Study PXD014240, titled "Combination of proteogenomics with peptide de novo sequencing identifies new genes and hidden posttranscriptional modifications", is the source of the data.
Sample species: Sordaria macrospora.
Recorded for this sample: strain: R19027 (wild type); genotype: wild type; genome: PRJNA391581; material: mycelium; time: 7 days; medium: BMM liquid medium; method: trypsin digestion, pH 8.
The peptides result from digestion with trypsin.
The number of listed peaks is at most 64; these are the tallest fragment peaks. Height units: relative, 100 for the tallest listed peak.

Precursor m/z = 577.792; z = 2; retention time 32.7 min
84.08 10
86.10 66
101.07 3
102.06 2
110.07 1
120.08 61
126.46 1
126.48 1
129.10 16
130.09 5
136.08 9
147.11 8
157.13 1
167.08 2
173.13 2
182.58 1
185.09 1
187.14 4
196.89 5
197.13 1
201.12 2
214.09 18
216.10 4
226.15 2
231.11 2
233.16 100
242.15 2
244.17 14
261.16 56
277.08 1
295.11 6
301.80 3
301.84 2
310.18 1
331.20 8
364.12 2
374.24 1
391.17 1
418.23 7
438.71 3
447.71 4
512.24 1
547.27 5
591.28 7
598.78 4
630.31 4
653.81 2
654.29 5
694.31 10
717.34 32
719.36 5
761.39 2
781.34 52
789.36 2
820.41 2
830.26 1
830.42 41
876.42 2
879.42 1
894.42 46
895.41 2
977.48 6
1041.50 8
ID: LFLSM[Oxidation]ESSPK
ID confidence: secure
Other candidates: none
Mods: oxidation on M5
Elemental formula: C51H83N11O17S
Theoretical neutral mass: 1153.5689 Da
Bonds covered: 9 of 9
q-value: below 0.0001
Protein: Dynein heavy chain, cytoplasmic (SMACR_00761, A0A8S9A2I0)
Organism: Sordaria macrospora
Precursor neutral mass: 1153.569 Da
Labelled peaks:
84.08 10 K-17 immonium
86.10 66 L/I immonium
101.07 3 ?
102.06 2 E immonium
110.07 1 ?
120.08 61 F immonium
126.46 1 ?
126.48 1 ?
129.10 16 y1-18
130.09 5 y1-17
136.08 9 ?
147.11 8 y1
157.13 1 ?
167.08 2 internal SP-18
173.13 2 internal LS-28
182.58 1 ?
185.09 1 internal SP
187.14 4 ?
196.89 5 ?
197.13 1 ?
201.12 2 internal LS
214.09 18 ?
216.10 4 ?
226.15 2 y2-18
231.11 2 ?
233.16 100 a2
242.15 2 ?
244.17 14 y2
261.16 56 b2
277.08 1 internal M[Oxidation]E
295.11 6 ?
301.80 3 ?
301.84 2 ?
310.18 1 ?
331.20 8 y3
364.12 2 internal SM[Oxidation]E
374.24 1 b3
391.17 1 y7^2
418.23 7 y4
438.71 3 y8-18^2
447.71 4 y8^2
512.24 1 y9-18^2
547.27 5 y5
591.28 7 ?
598.78 4 ?
630.31 4 y6-64
653.81 2 ?
654.29 5 ?
694.31 10 y6
717.34 32 y7-64
719.36 5 ?
761.39 2 ?
781.34 52 y7
789.36 2 ?
820.41 2 ?
830.26 1 ?
830.42 41 y8-64
876.42 2 y8-18
879.42 1 ?
894.42 46 y8
895.41 2 ?
977.48 6 ?
1041.50 8 y9